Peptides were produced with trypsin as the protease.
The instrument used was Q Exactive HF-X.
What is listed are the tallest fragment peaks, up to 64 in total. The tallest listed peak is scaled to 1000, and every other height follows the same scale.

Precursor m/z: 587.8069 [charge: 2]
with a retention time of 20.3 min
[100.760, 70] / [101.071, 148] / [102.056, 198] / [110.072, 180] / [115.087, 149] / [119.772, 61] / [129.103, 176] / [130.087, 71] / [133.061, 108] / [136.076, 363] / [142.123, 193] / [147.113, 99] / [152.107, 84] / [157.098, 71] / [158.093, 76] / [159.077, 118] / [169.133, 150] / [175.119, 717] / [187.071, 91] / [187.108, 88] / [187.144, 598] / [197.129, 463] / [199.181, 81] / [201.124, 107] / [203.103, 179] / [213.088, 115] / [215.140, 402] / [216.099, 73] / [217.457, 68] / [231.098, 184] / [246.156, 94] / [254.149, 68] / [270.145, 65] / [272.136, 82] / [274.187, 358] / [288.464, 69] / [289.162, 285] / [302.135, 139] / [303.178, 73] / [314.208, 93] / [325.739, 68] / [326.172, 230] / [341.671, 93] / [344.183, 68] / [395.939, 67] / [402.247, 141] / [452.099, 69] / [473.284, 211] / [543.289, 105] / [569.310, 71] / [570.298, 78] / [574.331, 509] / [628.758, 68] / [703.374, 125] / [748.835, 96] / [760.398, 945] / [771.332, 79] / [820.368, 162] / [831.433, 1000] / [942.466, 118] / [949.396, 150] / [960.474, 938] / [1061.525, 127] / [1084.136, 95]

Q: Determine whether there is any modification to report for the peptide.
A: No reportable modification.

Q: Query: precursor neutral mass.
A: Applying (m/z − 1.00728) × 2 yields 1173.599 Da.

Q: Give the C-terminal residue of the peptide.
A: Arginine (R)

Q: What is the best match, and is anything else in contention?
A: LTEAGETAIGGR
Match probability: 0.99

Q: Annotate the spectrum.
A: 102.056 immonium E; 158.093 y1-NH3; 159.077 int. GE-CO; 175.119 y1; 187.071 int. GE; 187.144 a2; 197.129 b2-H2O; 203.103 int. TE-CO; 213.088 int. TE-H2O; 215.140 b2; 231.098 int. TE; 272.136 y3-NH3; 289.162 y3; 302.135 int. TEA; 326.172 b3-H2O; 344.183 b3; 402.247 y4; 473.284 y5; 574.331 y6; 703.374 y7; 760.398 y8; 831.433 y9; 942.466 y10-H2O; 960.474 y10; 1061.525 y11

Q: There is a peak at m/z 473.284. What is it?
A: m/z 473.284 is identified as y5, representing the last 5 residues (AIGGR), charge 1+.

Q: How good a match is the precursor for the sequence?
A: +0.2 ppm, based on a calculated m/z of 587.8068.

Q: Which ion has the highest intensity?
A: m/z 831.433 is y9: the last 9 residues (AGETAIGGR), charge 1+.